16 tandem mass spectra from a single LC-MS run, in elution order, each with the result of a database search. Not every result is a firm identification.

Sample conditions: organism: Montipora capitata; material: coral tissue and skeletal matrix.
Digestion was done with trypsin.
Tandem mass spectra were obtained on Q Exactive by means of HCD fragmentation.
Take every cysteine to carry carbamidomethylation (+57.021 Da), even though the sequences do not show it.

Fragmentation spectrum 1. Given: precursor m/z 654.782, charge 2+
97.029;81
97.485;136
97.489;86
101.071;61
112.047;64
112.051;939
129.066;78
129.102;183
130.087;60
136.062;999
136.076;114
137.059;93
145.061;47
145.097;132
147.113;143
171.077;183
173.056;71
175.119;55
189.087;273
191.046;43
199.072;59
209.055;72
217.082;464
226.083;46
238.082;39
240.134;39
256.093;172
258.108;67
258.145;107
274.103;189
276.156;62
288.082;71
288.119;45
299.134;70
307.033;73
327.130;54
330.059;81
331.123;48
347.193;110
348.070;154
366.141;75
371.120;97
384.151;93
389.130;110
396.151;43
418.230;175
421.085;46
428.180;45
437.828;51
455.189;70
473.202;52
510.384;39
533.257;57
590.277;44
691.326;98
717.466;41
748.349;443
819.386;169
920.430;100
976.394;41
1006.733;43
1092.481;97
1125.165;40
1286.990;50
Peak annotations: none
Match: none found

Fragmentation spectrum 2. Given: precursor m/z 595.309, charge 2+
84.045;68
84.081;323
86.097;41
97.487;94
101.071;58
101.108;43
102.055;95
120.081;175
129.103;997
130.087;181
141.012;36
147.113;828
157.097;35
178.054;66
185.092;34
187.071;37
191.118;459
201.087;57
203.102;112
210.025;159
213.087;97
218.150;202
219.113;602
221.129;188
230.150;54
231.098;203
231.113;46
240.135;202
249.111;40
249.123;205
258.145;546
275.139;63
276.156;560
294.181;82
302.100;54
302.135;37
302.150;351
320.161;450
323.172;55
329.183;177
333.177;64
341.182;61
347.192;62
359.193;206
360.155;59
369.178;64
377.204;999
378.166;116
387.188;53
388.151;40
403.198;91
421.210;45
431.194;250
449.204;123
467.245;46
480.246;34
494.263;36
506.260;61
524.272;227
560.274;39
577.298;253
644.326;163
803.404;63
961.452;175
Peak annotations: none
Match: none found

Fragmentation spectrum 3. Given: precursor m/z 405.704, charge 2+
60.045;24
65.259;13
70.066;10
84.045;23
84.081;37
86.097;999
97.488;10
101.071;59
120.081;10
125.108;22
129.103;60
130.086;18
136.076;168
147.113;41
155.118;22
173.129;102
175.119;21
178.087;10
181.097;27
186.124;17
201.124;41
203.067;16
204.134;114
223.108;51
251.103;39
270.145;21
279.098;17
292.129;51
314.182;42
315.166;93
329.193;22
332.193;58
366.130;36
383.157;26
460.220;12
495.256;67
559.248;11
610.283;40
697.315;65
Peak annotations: 60.045 [S immonium], 84.081 [K-NH3 immonium], 86.097 [L/I immonium], 120.081 [F immonium], 129.103 [y1-H2O], 130.086 [y1-NH3], 147.113 [y1], 173.129 [a2], 201.124 [b2], 203.067 [internal SD], 292.129 [internal GFS], 495.256 [y5], 559.248 [b6-H2O], 610.283 [y6], 697.315 [y7]
Match: LSDGGFSK
Match confidence: weak
Other contenders: LSDNYAK (very weak)
More than one peptide fits the precursor and some of the fragments.

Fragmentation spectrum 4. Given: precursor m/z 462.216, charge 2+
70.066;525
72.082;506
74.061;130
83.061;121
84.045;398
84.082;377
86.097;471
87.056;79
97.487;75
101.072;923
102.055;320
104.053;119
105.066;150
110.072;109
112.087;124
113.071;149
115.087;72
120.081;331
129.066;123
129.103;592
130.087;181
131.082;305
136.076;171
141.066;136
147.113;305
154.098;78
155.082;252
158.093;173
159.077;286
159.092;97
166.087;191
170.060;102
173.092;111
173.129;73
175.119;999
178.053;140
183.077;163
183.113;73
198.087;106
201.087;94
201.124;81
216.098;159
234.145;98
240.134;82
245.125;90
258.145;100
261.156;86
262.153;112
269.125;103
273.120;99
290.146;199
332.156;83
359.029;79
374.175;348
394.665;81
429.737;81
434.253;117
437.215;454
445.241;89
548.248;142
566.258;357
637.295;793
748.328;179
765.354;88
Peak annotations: 84.045 [E-H2O immonium], 101.072 [Q immonium], 102.055 [E immonium], 112.087 [R-NH3 immonium], 120.081 [F immonium], 131.082 [a2], 141.066 [b2-H2O], 158.093 [y1-NH3], 159.077 [b2], 175.119 [y1], 269.125 [b3-H2O], 273.120 [y2-NH3], 290.146 [y2], 374.175 [y6-H2O++], 437.215 [y3], 548.248 [y4-H2O], 566.258 [y4], 637.295 [y5], 748.328 [y6-NH3], 765.354 [y6]
Match: ASQAEFDR
Match confidence: very strong
Monoisotopic mass: 922.4145 Da
Intensity explained: 49%
Order taken from the database: A1-S2

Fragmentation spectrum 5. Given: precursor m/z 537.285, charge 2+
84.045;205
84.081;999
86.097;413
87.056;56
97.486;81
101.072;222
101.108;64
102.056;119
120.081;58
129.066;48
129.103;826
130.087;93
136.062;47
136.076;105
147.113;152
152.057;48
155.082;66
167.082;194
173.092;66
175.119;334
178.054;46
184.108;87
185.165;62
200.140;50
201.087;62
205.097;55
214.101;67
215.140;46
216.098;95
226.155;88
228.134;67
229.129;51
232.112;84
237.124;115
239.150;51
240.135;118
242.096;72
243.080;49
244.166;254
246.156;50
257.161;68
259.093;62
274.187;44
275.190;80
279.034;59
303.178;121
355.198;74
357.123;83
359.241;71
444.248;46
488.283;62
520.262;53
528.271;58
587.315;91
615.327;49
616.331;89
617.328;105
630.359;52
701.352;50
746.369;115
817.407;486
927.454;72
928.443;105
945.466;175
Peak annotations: 84.045 [E-H2O immonium], 84.081 [K-NH3 immonium], 86.097 [L/I immonium], 101.072 [Q immonium], 101.108 [a1], 102.056 [E immonium], 175.119 [y1], 229.129 [y2-NH3], 239.150 [b2-H2O], 240.135 [b2-NH3], 246.156 [y2], 257.161 [b2], 359.241 [y3], 488.283 [y4], 617.328 [y5], 746.369 [y6], 817.407 [y7], 927.454 [y8-H2O], 928.443 [y8-NH3], 945.466 [y8]
Match: KQAEEEIAR
Match confidence: very strong
Monoisotopic mass: 1072.5513 Da
Intensity explained: 48%
Order taken from the database: none

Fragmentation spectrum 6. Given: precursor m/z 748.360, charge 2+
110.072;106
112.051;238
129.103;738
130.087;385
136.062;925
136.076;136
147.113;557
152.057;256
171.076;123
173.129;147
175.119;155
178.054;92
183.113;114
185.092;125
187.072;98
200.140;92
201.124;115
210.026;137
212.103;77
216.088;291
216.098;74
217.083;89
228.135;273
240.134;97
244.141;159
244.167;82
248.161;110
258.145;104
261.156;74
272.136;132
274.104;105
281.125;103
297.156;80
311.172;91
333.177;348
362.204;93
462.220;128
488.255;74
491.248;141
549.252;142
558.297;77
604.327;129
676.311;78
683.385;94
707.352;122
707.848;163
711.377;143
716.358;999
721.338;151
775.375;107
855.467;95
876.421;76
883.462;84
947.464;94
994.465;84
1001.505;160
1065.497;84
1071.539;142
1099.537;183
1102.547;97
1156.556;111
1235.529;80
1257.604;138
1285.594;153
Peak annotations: 129.103 [y1-H2O], 130.087 [y1-NH3], 147.113 [y1], 244.141 [a2], 258.145 [y2-H2O], 272.136 [b2], 274.104 [internal DGT], 333.177 [y3], 462.220 [y4], 549.252 [y5], 676.311 [b6], 711.377 [b7-CH4SO], 716.358 [p-CH4SO++], 721.338 [y7], 775.375 [b7], 876.421 [b8], 883.462 [b9-CH4SO], 947.464 [b9], 1099.537 [b11-CH4SO], 1156.556 [b12-CH4SO]
Match: RDGTM[Oxidation]VVTASEGEK
Match confidence: strong
Monoisotopic mass: 1494.6984 Da
Intensity explained: 44%
Order taken from the database: R1-D2, G3-V6, G12-E13

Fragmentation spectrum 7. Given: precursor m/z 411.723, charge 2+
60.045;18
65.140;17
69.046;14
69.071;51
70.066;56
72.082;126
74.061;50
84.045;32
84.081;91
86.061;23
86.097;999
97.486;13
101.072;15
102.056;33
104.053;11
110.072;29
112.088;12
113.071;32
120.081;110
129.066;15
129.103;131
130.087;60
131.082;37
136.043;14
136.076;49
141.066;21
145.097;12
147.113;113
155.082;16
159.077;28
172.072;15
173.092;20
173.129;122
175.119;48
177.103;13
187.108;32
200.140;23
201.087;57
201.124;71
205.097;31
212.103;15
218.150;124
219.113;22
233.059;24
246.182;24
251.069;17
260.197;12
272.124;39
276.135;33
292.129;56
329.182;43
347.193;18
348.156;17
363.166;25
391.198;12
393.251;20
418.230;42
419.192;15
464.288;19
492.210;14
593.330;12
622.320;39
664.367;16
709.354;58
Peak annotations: 60.045 [S immonium], 84.045 [E-H2O immonium], 84.081 [K-NH3 immonium], 86.097 [L/I immonium], 102.056 [E immonium], 120.081 [F immonium], 129.103 [y1-H2O], 130.087 [y1-NH3], 147.113 [y1], 173.092 [internal AE-CO], 173.129 [a2], 177.103 [internal GF-CO], 200.140 [y2-H2O], 201.087 [internal AE], 201.124 [b2], 205.097 [internal GF], 218.150 [y2], 219.113 [internal FA], 272.124 [internal AEA], 276.135 [internal GFA], 292.129 [internal SGF], 329.182 [y3-H2O], 347.193 [y3], 348.156 [internal FAE], 363.166 [internal SGFA], 418.230 [y4], 419.192 [internal FAEA], 622.320 [y6], 709.354 [y7]
Match: ISGFAEAK
Match confidence: strong
Monoisotopic mass: 821.4283 Da
Intensity explained: 73%
Order taken from the database: G3-F4

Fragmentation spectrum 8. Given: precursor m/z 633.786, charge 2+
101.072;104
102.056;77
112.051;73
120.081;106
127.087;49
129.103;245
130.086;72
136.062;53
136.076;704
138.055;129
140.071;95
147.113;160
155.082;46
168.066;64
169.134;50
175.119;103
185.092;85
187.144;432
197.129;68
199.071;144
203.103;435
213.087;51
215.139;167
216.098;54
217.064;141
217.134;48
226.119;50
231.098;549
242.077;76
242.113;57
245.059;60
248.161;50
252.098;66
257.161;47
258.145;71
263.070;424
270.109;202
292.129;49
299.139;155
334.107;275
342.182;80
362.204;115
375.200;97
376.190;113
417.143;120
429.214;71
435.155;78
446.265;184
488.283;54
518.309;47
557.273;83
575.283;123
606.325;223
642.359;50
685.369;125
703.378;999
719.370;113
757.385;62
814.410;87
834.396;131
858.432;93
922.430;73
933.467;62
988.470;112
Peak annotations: 101.072 [Q immonium], 102.056 [E immonium], 120.081 [F immonium], 129.103 [y1-H2O], 130.086 [y1-NH3], 147.113 [y1], 257.161 [y2-H2O], 258.145 [y2-NH3], 334.107 [b3], 342.182 [internal PPF], 362.204 [y3], 417.143 [b4-H2O], 429.214 [internal PPFS], 435.155 [b4], 557.273 [internal PPFSQ], 606.325 [y5], 685.369 [y6-H2O], 703.378 [y6], 814.410 [y7-H2O], 933.467 [y8]
Match: MDSTEPPFSQK
Match confidence: strong
Monoisotopic mass: 1265.5598 Da
Intensity explained: 35%
Order taken from the database: M1-S3, P7-F8, S9-Q10

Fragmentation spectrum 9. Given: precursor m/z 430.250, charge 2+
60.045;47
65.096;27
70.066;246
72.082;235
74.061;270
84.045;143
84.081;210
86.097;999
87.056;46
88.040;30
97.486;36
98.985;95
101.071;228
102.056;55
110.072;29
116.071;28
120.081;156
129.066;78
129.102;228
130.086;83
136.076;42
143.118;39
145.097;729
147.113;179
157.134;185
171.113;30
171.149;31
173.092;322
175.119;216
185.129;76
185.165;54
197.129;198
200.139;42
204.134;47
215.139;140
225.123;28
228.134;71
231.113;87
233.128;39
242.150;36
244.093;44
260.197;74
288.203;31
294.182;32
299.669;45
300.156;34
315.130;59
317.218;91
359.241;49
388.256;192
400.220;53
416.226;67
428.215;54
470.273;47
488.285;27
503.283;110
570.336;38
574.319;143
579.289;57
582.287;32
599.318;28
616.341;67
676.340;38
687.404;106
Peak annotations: 74.061 [a1], 84.045 [E-H2O immonium], 84.081 [K-NH3 immonium], 86.097 [L/I immonium], 101.071 [internal GA-CO], 102.056 [E immonium], 129.066 [internal GA], 129.102 [y1-H2O], 130.086 [y1-NH3], 143.118 [internal IG-CO], 145.097 [a2], 147.113 [y1], 157.134 [internal AI-CO], 171.113 [internal IG], 173.092 [b2], 185.129 [internal AI], 204.134 [y2], 242.150 [internal GAI], 300.156 [internal IEG], 317.218 [y3], 388.256 [y4], 574.319 [y6], 687.404 [y7]
Match: TAIEGAIGK
Match confidence: strong
Monoisotopic mass: 858.4811 Da
Intensity explained: 61%
Order taken from the database: T1-A2, E4-G5

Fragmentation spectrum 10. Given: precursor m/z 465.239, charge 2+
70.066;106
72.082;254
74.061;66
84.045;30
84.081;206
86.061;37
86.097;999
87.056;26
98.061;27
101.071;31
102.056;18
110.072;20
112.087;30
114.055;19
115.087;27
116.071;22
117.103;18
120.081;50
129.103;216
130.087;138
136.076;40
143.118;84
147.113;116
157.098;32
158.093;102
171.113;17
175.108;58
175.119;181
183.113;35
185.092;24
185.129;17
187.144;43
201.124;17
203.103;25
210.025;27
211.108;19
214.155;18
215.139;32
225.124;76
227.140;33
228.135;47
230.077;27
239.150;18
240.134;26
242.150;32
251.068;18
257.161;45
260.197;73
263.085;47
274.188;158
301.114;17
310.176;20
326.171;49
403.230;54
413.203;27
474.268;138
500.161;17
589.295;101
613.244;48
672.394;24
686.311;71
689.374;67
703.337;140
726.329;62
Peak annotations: 72.082 [V immonium], 84.045 [E-H2O immonium], 86.061 [a1], 86.097 [L/I immonium], 87.056 [N immonium], 102.056 [E immonium], 112.087 [R-NH3 immonium], 114.055 [b1], 158.093 [y1-NH3], 175.119 [y1], 227.140 [b2], 228.135 [internal LN], 230.077 [internal ND], 257.161 [y2-NH3], 274.188 [y2], 301.114 [internal NDA], 403.230 [y3], 474.268 [y4], 589.295 [y5], 686.311 [y6-NH3], 703.337 [y6]
Match: [Acetyl]-ALNDAEVR
Match confidence: very strong
Monoisotopic mass: 928.4614 Da
Intensity explained: 54%
Order taken from the database: none

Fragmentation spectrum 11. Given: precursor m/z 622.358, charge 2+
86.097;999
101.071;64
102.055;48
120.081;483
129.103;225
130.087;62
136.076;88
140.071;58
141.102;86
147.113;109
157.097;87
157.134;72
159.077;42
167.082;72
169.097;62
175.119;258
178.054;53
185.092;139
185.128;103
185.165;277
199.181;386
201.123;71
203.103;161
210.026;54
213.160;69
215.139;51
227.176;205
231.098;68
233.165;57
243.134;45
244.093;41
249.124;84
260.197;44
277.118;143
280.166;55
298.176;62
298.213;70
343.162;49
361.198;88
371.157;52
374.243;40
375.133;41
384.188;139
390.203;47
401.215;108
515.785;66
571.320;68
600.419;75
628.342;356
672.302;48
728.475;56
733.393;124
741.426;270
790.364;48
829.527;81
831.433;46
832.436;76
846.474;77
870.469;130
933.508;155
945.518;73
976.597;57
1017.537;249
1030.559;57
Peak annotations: 86.097 [L/I immonium], 102.055 [E immonium], 120.081 [F immonium], 175.119 [y1], 199.181 [a2], 215.139 [internal EL-CO], 227.176 [b2], 243.134 [internal EL], 249.124 [internal FE-CO], 277.118 [internal FE], 374.243 [b3], 384.188 [y3-NH3], 390.203 [internal IFE], 401.215 [y3], 571.320 [y5], 628.342 [y6], 741.426 [y7], 870.469 [y8], 1017.537 [y9]
Match: LIFELGGLPER
Match confidence: strong
Other contenders: LIFELGGIPER (very weak)
The I/L forms fit the peaks equally well.
Monoisotopic mass: 1242.6972 Da
Intensity explained: 53%
Order taken from the database: G7-L8, P9-E10

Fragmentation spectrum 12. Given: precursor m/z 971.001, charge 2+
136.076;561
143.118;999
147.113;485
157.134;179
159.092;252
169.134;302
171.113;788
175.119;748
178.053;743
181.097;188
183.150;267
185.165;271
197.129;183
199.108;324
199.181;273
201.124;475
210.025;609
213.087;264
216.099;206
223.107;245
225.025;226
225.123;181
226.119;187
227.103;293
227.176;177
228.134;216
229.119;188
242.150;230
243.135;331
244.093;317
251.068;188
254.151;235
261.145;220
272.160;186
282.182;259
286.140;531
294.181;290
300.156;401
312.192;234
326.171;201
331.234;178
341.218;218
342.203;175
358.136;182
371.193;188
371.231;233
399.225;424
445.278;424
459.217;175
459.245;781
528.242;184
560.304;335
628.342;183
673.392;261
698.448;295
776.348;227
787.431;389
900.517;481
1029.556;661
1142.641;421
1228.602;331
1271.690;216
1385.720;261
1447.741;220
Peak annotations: none
Match: unknown

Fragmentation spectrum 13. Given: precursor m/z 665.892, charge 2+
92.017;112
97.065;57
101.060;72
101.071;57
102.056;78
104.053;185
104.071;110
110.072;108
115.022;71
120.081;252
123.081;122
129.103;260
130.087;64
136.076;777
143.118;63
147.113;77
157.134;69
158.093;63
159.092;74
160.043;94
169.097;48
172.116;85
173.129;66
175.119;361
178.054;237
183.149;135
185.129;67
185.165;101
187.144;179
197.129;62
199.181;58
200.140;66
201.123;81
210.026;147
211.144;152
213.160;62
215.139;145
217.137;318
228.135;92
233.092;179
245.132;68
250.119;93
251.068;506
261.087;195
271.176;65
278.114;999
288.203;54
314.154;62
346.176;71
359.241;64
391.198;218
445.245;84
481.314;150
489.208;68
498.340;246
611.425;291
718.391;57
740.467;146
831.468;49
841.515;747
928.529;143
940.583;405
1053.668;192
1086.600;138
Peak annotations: none
Match: not identified

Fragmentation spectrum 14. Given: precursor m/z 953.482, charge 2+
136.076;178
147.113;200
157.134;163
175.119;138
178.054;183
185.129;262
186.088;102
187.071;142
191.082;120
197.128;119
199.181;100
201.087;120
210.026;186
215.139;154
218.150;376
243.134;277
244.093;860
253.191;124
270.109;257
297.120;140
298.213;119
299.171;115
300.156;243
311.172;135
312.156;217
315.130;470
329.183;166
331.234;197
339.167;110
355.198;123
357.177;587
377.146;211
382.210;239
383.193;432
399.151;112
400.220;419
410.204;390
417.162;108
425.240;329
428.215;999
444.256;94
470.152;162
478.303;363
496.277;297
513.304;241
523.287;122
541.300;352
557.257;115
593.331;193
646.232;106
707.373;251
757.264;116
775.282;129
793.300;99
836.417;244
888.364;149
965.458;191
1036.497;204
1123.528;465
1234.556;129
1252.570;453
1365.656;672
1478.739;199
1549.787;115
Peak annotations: none
Match: no reliable match

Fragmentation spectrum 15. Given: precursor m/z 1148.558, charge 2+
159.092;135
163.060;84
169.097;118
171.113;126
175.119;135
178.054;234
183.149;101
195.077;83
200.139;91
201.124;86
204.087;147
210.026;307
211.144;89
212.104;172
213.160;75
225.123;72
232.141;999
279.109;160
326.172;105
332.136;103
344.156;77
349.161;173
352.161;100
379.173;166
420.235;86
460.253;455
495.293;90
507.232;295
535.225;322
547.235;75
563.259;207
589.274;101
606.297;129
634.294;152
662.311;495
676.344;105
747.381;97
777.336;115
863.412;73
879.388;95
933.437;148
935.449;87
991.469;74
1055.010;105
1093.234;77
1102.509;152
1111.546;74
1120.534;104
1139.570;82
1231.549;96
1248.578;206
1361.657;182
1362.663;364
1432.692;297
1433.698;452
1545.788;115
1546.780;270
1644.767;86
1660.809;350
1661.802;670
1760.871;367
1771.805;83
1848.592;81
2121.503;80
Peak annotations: none
Match: none found

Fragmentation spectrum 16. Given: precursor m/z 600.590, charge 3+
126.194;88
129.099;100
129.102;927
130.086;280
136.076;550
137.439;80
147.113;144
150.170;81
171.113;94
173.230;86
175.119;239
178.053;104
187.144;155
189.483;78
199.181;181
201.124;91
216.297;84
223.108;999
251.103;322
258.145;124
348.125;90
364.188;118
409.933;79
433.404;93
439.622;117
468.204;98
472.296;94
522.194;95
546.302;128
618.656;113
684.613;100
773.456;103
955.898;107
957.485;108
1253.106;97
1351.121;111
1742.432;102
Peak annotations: none
Match: not identified